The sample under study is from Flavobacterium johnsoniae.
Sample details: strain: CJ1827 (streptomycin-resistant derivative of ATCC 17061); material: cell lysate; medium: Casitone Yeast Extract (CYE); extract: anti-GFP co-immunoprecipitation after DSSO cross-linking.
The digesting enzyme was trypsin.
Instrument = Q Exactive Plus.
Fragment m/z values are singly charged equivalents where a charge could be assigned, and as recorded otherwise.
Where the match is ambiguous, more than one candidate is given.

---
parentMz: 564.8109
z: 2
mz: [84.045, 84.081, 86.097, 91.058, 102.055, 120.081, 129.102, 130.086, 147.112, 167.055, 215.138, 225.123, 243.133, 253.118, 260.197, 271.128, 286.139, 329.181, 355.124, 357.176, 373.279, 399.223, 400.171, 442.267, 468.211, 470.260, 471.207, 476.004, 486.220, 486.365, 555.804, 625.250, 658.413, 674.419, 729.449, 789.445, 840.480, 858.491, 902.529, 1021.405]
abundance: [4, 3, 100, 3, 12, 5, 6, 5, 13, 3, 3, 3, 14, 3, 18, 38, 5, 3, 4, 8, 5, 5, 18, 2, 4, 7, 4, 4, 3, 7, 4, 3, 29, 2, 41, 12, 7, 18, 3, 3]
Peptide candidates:
#1 (+27.99)-ELEAGDLILK (90%)
Calculated monoisotopic mass: 1127.6074 Da | Error: -0.1 ppm | Intensity explained: 85% | Backbone bonds with an ion: 7 of 9 | Protein: Carboxyl-terminal processing protease (SAMN05444388_101511, A0A1M5GQG6) | Residues: 297-306 | Neutral mass: 1127.607 Da | Order not fixed by the main ion series: E1-L2, G5-D6
Assignments: 84.045 (immonium E-H2O), 84.081 (immonium K-NH3), 86.097 (immonium L/I), 102.055 (immonium E), 129.102 (y1-H2O+), 130.086 (y1-NH3+), 147.112 (y1+), 243.133 (a2+), 253.118 (b2-H2O+), 260.197 (y2+), 271.128 (b2+), 286.139 (int(GDL)), 357.176 (int(AGDL)), 373.279 (y3+), 399.223 (int(GDLI)), 400.171 (b3+), 471.207 (b4+), 486.365 (y4+), 555.804 (p-H2O++), 625.250 (b6-H2O+), 658.413 (y6+), 729.449 (y7+), 840.480 (y8-H2O+), 858.491 (y8+)